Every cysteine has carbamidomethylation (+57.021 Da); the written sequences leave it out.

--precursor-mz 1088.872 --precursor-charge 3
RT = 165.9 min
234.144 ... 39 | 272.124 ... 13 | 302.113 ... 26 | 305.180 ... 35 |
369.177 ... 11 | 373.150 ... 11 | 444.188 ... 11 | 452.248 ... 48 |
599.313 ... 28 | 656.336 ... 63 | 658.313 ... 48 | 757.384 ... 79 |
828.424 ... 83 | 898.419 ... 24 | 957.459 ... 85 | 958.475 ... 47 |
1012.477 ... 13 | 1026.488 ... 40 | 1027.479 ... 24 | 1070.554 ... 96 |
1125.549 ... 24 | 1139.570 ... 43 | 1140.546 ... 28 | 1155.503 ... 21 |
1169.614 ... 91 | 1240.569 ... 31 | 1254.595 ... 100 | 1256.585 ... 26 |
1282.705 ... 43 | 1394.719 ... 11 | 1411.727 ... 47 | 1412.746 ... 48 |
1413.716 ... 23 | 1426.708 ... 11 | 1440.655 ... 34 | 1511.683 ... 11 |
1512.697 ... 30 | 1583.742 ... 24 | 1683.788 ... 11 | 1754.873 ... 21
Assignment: VSAERDPE[Methyl]QIDWAADGVEIVLEATGFFASK, probability 0.80
Ion assignments: 234.144 = y2 | 272.124 = internal E[Methyl]Q | 302.113 = internal DW | 305.180 = y3 | 369.177 = b4-H2O | 373.150 = internal DWA | 444.188 = internal DWAA | 452.248 = y4 | 599.313 = y5 | 656.336 = y6 | 658.313 = b6 | 757.384 = y7 | 828.424 = y8 | 898.419 = b8 | 957.459 = y9 | 1026.488 = b9 | 1070.554 = y10 | 1139.570 = b10 | 1169.614 = y11 | 1254.595 = b11 | 1282.705 = y12 | 1394.719 = y13-NH3 | 1411.727 = y13 | 1440.655 = b12 | 1511.683 = b13

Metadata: Sample from Streptococcus mutans serotype C. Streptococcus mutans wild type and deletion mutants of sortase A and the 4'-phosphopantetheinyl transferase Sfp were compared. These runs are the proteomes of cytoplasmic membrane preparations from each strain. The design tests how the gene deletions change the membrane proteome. Sample details: material: cytoplasmic membrane; medium: Terleckyj defined medium; genotype: sfp deletion. The digest was prepared with trypsin. MS/MS acquired on Q Exactive HF.